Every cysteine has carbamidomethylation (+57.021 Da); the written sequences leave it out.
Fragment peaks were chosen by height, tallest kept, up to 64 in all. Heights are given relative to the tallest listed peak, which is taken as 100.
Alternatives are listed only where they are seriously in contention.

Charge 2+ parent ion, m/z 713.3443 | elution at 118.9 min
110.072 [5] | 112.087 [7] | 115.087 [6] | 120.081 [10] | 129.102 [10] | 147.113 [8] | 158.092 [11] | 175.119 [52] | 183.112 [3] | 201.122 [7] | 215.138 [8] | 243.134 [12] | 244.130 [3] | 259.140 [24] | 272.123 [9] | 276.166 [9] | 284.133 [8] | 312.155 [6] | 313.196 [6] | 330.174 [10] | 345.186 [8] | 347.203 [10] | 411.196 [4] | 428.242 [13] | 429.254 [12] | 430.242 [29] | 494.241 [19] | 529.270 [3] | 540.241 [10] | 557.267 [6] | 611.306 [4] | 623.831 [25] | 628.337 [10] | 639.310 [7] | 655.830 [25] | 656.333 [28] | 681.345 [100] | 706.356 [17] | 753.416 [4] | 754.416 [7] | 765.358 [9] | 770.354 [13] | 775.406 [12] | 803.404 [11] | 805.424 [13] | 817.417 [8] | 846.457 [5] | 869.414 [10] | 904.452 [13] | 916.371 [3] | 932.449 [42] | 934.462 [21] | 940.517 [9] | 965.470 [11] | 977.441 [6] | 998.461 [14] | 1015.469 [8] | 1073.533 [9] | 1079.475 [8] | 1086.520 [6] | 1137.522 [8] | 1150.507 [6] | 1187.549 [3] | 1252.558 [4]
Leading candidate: DGVREVFEM[Oxidation]ATR
Reliability: high
Mods: oxidation on M9 | Calculated mass: 1424.6718 Da | Precursor error: +1.6 ppm | Explained intensity: 74% | Bonds covered: 10 of 11 | Source protein: Transforming protein RhoA (RHOA, P61586)
Ions assigned: imm. R-NH3 at 112.087, imm. F at 120.081, y1-NH3 at 158.092, y1 at 175.119, a3 at 244.130, y2-NH3 at 259.140, b3 at 272.123, y2 at 276.166, GVR internal at 313.196, y3-NH3 at 330.174, y3 at 347.203, b4-NH3 at 411.196, y4-CH4SO at 430.242, y4 at 494.241, a5 at 529.270, b9 2+ at 540.241, b5 at 557.267, y11-CH4SO 2+ at 623.831, a6 at 628.337, b6-NH3 at 639.310, y11 2+ at 655.830, b6 at 656.333, parent-CH4SO 2+ at 681.345, y6 at 770.354, a7 at 775.406, b7 at 803.404, y7-CH4SO at 805.424, y7 at 869.414, a8 at 904.452, b8 at 932.449, y8-CH4SO at 934.462, y8 at 998.461, b9 at 1079.475, b10-CH4SO at 1086.520, y9-NH3 at 1137.522, b10 at 1150.507

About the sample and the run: The sample comes from Homo sapiens. The protease used was trypsin. Fragmentation | HCD.